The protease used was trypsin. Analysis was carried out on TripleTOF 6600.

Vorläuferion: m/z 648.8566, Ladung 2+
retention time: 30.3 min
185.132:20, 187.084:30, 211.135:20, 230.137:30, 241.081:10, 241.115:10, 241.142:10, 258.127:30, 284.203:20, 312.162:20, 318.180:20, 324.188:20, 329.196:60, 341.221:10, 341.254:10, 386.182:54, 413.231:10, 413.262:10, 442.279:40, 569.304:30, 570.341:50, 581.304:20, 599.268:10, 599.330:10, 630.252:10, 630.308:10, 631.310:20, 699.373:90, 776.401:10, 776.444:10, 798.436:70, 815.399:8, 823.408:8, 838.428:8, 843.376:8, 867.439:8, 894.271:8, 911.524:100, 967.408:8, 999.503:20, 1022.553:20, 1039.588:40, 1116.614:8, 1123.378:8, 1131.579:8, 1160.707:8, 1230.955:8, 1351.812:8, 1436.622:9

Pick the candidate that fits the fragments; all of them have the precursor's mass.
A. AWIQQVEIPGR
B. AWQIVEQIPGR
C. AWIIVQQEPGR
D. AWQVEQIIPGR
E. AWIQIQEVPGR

Best fit: B

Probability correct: 0.99
Marked peaks: y8 911.524; y6 699.373; y7 798.436; y3 329.196; b3 386.182; y5 570.341; y4 442.279; y9 1039.588; b2 258.127; y3-NH3 312.162; b5-NH3 581.304; y9-NH3 1022.553; int QIV 341.221